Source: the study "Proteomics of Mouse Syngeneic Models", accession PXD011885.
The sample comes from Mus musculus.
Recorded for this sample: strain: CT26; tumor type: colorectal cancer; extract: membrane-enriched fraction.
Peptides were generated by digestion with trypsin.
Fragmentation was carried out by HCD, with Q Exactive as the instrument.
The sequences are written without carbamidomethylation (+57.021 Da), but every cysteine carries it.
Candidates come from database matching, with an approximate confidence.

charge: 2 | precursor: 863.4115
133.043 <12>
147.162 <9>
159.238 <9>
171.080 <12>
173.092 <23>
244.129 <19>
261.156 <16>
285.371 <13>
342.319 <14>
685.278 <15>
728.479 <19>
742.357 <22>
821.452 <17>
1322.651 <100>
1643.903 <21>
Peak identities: y12 at 1322.651 | b2 at 173.092 | b3 at 244.129 | imm(C(cam)) at 133.043
Candidate peptides:
#1 TAACPNSSEVLYTNAK (prob. 60%)
#2 something else (prob. 40%)
Neutral mass: 1724.808 Da